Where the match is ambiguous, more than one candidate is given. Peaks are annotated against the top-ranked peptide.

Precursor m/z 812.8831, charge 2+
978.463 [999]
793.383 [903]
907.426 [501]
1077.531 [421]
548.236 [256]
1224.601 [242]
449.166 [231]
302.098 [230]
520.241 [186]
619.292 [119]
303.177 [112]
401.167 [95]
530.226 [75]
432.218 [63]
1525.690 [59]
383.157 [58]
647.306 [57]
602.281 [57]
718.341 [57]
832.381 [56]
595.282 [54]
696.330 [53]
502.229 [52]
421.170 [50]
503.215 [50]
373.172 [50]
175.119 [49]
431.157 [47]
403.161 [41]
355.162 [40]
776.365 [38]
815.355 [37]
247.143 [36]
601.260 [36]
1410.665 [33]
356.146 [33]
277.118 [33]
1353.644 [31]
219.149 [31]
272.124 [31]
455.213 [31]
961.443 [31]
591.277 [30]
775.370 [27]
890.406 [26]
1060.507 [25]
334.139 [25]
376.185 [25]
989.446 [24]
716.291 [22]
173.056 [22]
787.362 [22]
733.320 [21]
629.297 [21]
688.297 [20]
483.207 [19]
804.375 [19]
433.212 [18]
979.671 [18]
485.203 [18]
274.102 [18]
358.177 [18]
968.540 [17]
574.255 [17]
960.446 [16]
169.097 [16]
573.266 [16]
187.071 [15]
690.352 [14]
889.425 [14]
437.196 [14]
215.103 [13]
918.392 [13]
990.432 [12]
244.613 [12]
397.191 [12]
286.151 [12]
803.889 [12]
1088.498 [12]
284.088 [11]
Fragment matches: 173.056 [int N(deam)G] | 175.119 [y1] | 187.071 [int GE] | 215.103 [b2] | 219.149 [int FV-CO] | 247.143 [int FV] | 272.124 [b3] | 277.118 [int EF] | 284.088 [int N(deam)GE-H2O] | 286.151 [y2-NH3] | 302.098 [int N(deam)GE] | 303.177 [y2] | 334.139 [int GEF] | 358.177 [int EFV-H2O] | 373.172 [a4] | 376.185 [int EFV] | 383.157 [b4-H2O] | 401.167 [b4] | 403.161 [int YEQ-H2O] | 421.170 [int YEQ] | 432.218 [y3] | 449.166 [int N(deam)GEF] | 520.241 [a5] | 530.226 [b5-H2O] | 548.236 [b5] | 595.282 [y4] | 629.297 [b6-H2O] | 647.306 [b6] | 696.330 [y5] | 718.341 [b7] | 775.370 [y6-H2O] | 776.365 [y6-NH3] | 793.383 [y6] | 804.375 [precursor-NH3²⁺] | 815.355 [b8-NH3] | 832.381 [b8] | 890.406 [y7-NH3] | 907.426 [y7] | 960.446 [y8-H2O] | 961.443 [y8-NH3] | 978.463 [y8] | 1060.507 [y9-NH3] | 1077.531 [y9] | 1224.601 [y10] | 1353.644 [y11] | 1410.665 [y12] | 1525.690 [y13]
Leading candidate: VN(deam)GEFVANPTYEQR
Confidence in the match: 99%
Mods: deamidation on N2
Monoisotopic mass: 1623.7529 Da
Explained intensity: 86%
Cleavages seen: 13 of 13
Protein's organism: Aquifex aeolicus
Neutral mass: 1623.752 Da
Residues the ladder does not order: none

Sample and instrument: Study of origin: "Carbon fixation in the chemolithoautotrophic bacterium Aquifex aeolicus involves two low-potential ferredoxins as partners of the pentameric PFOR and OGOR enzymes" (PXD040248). Source organism: Aquifex aeolicus. The sample: strain: VF5; material: cells; medium: SME mineral medium with H2/CO2 and thiosulfate; time: late exponential phase; extract: soluble fraction. Digest: trypsin. Instrument = Q Exactive; fragmentation = HCD.